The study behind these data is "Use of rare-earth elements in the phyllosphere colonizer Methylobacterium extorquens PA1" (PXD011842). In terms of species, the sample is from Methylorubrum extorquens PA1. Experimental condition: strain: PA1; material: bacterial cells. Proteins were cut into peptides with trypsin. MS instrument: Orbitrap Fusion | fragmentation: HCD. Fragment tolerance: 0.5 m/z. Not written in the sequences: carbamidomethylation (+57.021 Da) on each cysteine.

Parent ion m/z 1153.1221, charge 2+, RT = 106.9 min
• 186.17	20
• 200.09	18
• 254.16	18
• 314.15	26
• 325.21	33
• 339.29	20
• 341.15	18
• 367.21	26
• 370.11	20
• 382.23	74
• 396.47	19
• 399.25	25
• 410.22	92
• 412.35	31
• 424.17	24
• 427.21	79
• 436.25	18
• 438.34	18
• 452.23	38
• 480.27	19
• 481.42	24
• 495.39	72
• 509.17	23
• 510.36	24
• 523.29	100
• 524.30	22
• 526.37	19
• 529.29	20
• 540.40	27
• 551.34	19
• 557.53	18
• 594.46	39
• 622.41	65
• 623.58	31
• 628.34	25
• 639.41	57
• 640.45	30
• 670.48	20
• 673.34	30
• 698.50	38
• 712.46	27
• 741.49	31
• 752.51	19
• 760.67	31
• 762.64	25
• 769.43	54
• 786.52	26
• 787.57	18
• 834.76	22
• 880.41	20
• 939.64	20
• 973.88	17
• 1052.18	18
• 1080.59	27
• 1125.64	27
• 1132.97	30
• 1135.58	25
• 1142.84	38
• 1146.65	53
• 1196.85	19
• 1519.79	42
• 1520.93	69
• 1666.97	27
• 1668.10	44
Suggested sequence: GAANILVFPNLDAANIAFQFAK
Reliability: highly likely, 90%
PTMs: none; Chemical formula: C108H165N27O29; Calculated monoisotopic mass: 2304.2267 Da; Precursor mass error: +1.3 ppm; Bond coverage: 7 of 21; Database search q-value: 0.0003; Observed mass: 2304.230 Da; Order not shown by the fragments: G1-A3, P9-D12, A13-K22
Fragment assignments:
200.09	b3
314.15	b4
399.25	a5
410.22	b5-NH3
427.21	b5
523.29	b6-NH3
524.30	b6-NH3 isotope
540.40	b6
622.41	b7-NH3 or y5-H2O
639.41	b7
760.67	y14++
769.43	b8-NH3
786.52	b8
1080.59	y10
1519.79	y14
1666.97	y15